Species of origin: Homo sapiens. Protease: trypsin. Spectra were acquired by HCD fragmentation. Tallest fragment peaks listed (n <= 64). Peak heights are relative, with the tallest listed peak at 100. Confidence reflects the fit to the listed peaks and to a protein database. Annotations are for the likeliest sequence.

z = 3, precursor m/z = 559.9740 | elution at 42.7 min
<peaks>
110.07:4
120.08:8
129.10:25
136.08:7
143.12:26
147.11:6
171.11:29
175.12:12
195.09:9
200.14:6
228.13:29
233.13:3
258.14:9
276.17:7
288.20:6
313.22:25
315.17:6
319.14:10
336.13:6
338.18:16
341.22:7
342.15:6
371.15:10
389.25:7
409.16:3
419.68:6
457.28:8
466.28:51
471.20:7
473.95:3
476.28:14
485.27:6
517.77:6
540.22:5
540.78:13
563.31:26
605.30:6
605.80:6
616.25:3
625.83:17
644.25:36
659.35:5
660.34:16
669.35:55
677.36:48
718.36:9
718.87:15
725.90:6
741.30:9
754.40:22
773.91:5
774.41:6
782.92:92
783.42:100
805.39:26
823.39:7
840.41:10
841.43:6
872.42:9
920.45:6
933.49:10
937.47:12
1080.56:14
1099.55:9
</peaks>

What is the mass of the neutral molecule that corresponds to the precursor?
Computed: 1676.900 Da. Method: (m/z − 1.00728) × 3.

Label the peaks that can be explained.
147.11: y1 +K
466.28: y3 +YR
718.36: y5 +HD
805.39: y6 +S
933.49: y7 +K
1080.56: y8 +F
540.78: y8²⁺
625.83: y10²⁺ +GI
669.35: y11²⁺ +S
725.90: y12²⁺ +I
754.40: y13²⁺ +G
782.92: y14²⁺ +G
171.11: b2 +IG
228.13: b3 +G
341.22: b4 +I
485.27: b6 +SG
129.10: y1-H2O
773.91: y14-H2O²⁺
143.12: a2
200.14: a3
313.22: a4
457.28: a6
258.14: internal-GIS
276.17: internal-FK
315.17: internal-GGIS
476.28: internal-IFKS
110.07: imm H
120.08: imm F
136.08: imm Y
774.41: y14-H2O²⁺ 13C
783.42: y14²⁺ 13C

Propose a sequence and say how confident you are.
IGGISGIFKSHDYRK, probability 0.99

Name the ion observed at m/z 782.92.
m/z 782.92 is identified as y14²⁺, representing the last 14 residues (GGISGIFKSHDYRK), charge 2+.

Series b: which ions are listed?
b2, b3, b4 and b6.

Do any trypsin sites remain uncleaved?
The enzyme failed to cut after K9 and R14, giving a count of 2.

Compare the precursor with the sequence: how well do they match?
Theoretical m/z = 559.9739, thus error = +0.2 ppm.